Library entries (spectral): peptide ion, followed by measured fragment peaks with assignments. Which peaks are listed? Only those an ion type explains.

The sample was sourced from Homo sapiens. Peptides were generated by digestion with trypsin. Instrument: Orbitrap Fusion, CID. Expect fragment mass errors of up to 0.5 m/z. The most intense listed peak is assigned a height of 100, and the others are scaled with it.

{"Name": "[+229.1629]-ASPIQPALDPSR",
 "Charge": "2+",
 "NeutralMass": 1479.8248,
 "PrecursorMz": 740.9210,
 "ions": [[301.15,6,"b1"],[341.07,4,"y3-H2O"],[359.18,56,"y3"],[388.29,6,"b2"],[598.34,4,"b4"],[698.51,3,"a5"],[726.42,20,"b5"],[732.00,19,"precursor-H2O 2+"],[755.33,9,"y7"],[894.40,3,"b7"],[1007.57,4,"b8"],[1093.56,13,"y10"],[1105.54,3,"b9-NH3"],[1122.58,100,"b9"],[1123.52,10,"b9 iso1"],[1180.63,5,"y11"]]}
Reliability: very high

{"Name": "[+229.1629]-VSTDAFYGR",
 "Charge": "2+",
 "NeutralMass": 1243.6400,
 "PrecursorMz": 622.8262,
 "ions": [[301.10,8,"a1"],[378.20,8,"y3-NH3"],[416.21,4,"b2"],[517.26,5,"b3"],[613.19,100,"y5"],[613.84,33,"precursor-H2O 2+"],[632.29,99,"b4"],[633.45,4,"b4 iso1"],[703.38,11,"b5"],[728.29,4,"y6"],[850.37,23,"b6"],[916.35,29,"y8"],[1013.49,9,"b7"],[1070.50,8,"b8"]]}
Reliability: very high

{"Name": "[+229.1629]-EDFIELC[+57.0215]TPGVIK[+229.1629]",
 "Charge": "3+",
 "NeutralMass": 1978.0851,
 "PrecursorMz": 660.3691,
 "ions": [[371.87,24,"y5 2+"],[376.21,20,"y1"],[377.19,4,"y1 iso1"],[422.40,6,"y6 2+"],[489.30,47,"y2"],[490.32,16,"y2 iso1"],[645.36,6,"y4"],[734.39,3,"b4"],[742.51,16,"y5"],[743.45,10,"y5 iso1"],[746.16,100,"b11 2+"],[802.84,20,"b12 2+"],[863.37,4,"b5"],[976.51,3,"b6"],[1136.54,3,"b7"],[1237.51,7,"b8"]]}
Reliability: very high